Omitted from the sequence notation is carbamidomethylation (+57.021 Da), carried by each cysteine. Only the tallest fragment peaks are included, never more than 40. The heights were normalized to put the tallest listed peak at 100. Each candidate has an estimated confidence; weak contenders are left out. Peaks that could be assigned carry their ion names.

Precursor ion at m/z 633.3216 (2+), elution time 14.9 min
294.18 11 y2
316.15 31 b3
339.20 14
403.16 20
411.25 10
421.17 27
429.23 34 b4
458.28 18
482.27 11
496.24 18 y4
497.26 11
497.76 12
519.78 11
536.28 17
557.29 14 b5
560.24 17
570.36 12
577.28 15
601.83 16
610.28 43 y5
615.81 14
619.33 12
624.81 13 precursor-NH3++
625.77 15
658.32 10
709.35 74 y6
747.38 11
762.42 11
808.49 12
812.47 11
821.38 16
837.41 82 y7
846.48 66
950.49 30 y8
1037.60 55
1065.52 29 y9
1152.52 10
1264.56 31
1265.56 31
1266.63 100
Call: LSDLQVNSDFK (secure, 99%)
Molecular formula: C55H88N14O20 | Calculated mass: 1264.6299 Da | Error: -1.0 ppm | Intensity explained: 38% | Cleavages seen: 7 of 10 | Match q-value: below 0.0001 | Protein: Uncharacterized protein (Amuc_1828, B2UN35) | Protein's organism: Akkermansia muciniphila | Neutral mass: 1264.629 Da | Residues whose order the peaks leave open: L1-S2, S8-D9, F10-K11

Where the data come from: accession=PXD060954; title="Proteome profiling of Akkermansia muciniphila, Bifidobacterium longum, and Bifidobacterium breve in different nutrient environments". The sample was sourced from Akkermansia muciniphila ATCC BAA-835. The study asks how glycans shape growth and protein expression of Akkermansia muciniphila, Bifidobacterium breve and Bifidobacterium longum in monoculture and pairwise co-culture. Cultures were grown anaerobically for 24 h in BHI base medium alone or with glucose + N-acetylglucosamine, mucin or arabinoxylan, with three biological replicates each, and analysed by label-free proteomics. Sample details: strain: ATCC BAA-835; treatment: monoculture; medium: BHI base medium; material: cell pellet; time: 24 h. enzyme=trypsin. Mass spectrometer: timsTOF Pro.